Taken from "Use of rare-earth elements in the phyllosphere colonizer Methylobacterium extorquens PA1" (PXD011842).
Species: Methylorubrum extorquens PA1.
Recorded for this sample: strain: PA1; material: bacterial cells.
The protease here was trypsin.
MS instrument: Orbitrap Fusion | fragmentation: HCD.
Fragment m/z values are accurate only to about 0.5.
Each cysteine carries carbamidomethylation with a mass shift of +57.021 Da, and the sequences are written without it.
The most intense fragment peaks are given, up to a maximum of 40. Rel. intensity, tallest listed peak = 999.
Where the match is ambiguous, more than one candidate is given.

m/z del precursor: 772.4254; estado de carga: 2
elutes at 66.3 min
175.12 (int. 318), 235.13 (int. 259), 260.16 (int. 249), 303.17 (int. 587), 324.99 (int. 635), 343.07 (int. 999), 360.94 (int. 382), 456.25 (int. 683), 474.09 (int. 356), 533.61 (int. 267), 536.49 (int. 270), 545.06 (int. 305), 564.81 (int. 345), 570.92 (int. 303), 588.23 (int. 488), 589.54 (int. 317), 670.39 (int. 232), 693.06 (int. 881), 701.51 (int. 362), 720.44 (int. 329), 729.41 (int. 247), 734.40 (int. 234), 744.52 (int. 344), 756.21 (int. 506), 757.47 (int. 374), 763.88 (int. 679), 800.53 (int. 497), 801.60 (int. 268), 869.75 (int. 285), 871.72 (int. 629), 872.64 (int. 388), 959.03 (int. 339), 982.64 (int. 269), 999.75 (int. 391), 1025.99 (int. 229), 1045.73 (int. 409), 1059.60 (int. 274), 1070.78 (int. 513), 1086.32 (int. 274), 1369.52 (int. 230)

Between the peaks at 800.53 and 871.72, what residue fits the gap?
Observed difference: 71.19. Matching residue: alanine (A). Residue mass: 71.04.

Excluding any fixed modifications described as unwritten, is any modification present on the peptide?
Yes, it carries carbamylation on the N-terminus.

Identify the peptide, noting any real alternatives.
(+43.01)-DTTLAQAVIVADKR
ID confidence: 85%

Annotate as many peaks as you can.
175.12	y1
260.16	b2
303.17	y2
343.07	b3-H2O
360.94	b3
456.25	b4-H2O
474.09	b4
545.06	b5
588.23	y5
701.51	y6
744.52	b7
800.53	y7
801.60	y7 M+1
871.72	y8
872.64	y8 M+1
982.64	y9-NH3
999.75	y9
1070.78	y10
1369.52	b13

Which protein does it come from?
Phosphate-specific transport system accessory protein PhoU (phoU, A0A1S1P8I1), residues 42 to 55.

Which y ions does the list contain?
y1, y2, y5, y6, y7, y8, y9 and y10.

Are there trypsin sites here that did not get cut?
1, C-terminal to K13.

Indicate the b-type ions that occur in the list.
b2, b3, b4, b5, b7 and b13.